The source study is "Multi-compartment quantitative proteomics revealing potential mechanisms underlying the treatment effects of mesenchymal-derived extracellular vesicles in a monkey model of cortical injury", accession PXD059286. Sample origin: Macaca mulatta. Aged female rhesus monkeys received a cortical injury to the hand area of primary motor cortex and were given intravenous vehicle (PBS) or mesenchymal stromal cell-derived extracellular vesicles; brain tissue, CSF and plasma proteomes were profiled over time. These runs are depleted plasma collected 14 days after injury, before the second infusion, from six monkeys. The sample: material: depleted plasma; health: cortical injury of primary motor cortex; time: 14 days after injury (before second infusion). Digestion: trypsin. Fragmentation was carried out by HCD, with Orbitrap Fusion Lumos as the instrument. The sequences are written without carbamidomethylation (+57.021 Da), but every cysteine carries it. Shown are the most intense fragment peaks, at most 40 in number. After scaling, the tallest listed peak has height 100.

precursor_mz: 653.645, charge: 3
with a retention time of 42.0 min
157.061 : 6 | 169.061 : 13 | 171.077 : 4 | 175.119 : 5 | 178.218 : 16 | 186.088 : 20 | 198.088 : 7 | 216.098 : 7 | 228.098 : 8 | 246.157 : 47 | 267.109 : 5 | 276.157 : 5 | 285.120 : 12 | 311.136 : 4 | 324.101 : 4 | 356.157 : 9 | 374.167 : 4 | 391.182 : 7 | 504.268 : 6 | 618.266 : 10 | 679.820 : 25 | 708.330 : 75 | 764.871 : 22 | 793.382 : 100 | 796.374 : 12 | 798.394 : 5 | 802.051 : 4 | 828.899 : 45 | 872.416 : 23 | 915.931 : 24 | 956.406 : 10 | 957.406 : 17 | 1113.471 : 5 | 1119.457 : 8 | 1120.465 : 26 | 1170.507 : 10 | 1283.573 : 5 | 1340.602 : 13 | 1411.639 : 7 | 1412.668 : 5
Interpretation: GASSAGLGPVVRCEPCDAR (0.99)
Backbone bonds with an ion: 10 of 18
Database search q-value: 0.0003
Organism: Macaca mulatta
Measured neutral mass: 1957.913 Da
Peptide ends: one end was not made by the enzyme
Peak assignments: 175.12 = y1; 246.16 = y2; 618.27 = y5; 679.82 = y11 2+; 708.33 = y12 2+; 764.87 = y13 2+; 793.38 = y14 2+; 828.90 = y15 2+; 872.42 = y16 2+; 915.93 = y17 2+; 216.10 = b3; 374.17 = b5; 198.09 = b3-H2O; 285.12 = b4-H2O; 356.16 = b5-H2O